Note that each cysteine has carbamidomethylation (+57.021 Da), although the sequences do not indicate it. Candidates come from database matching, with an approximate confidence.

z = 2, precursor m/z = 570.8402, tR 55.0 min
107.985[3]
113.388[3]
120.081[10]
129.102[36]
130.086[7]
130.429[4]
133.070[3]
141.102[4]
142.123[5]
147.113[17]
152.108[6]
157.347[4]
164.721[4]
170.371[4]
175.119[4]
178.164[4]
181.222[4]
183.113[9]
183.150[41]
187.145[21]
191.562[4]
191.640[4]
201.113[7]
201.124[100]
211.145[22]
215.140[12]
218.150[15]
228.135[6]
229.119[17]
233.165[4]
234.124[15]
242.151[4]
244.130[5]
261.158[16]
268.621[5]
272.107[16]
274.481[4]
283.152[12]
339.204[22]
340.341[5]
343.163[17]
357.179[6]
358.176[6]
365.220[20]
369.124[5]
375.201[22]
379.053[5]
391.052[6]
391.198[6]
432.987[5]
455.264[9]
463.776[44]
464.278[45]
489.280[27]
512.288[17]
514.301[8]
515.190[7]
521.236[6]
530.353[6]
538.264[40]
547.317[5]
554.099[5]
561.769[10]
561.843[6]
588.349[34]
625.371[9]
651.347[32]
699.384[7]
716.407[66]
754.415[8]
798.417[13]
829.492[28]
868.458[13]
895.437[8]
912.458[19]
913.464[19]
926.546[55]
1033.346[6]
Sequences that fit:
- LTPLQVSLNR (near certain, 99%)
Modifications: none
Elemental formula: C50H89N15O15
Mass error: -0.4 ppm
Cleavages seen: 7 of 9
From protein: P-type sodium-transporting ATPase4 (PBANKA_0610400, A0A509AJJ3)
Residues: 560-569
Annotated peaks: y1 (175.119); a2 (187.145); b2 (215.140); internal PLQ (339.204); y8-NH3^2 (455.264); y8^2 (463.776); y8^2+i (464.278); y4 (489.280); y9^2 (514.301); p-H2O^2 (561.843); y5 (588.349); y6-NH3 (699.384); y6 (716.407); y7 (829.492); y8 (926.546)

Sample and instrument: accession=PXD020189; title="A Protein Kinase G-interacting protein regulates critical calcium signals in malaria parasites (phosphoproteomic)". Sample: Plasmodium berghei ANKA. Conditions of this sample: strain: ANKA. The proteins had been digested by trypsin. The spectra were recorded on Orbitrap Fusion Lumos.